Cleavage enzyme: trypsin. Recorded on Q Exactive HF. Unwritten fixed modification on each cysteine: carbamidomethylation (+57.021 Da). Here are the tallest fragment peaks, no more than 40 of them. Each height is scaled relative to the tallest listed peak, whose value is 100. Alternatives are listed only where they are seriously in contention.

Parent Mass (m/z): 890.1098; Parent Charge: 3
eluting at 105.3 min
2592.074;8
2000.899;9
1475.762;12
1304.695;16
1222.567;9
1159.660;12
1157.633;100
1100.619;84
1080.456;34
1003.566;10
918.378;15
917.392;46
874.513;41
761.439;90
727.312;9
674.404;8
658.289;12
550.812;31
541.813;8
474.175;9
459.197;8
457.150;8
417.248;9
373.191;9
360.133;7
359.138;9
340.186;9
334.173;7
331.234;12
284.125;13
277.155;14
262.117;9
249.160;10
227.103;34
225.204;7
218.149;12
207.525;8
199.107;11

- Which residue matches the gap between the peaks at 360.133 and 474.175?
  Measured gap 114.042 versus residue mass 114.043: a match to asparagine (N).

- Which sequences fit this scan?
    AAGCNALCVYLGNFGPEISETLLAK	very strong, 99%

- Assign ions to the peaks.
  * 199.107 = internal PE-CO
* 218.149 = y2
* 227.103 = internal PE
* 249.160 = internal YL-CO
* 262.117 = internal NF
* 277.155 = internal YL
* 284.125 = internal GPE
* 331.234 = y3
* 334.173 = internal YLG
* 340.186 = internal PEI
* 360.133 = b4
* 373.191 = internal LCV
* 457.150 = b5-NH3
* 459.197 = internal CNAL
* 474.175 = b5
* 541.813 = y10-H2O 2+
* 550.812 = y10 2+
* 658.289 = b7
* 674.404 = y6
* 761.439 = y7
* 874.513 = y8
* 917.392 = b9
* 1003.566 = y9
* 1080.456 = b10
* 1100.619 = y10
* 1157.633 = y11
* 1304.695 = y12
* 1475.762 = y14

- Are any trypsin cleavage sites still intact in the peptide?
  Missed sites: 0.

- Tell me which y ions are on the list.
  y2, y3, y6, y7, y8, y9, y10, y11, y12 and y14.

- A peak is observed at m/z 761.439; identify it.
  At m/z 761.439 the ion is y7, which denotes the last 7 residues (SETLLAK), charge 1+.

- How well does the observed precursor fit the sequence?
  The error is +1.5 ppm relative to the theoretical m/z of 890.1085.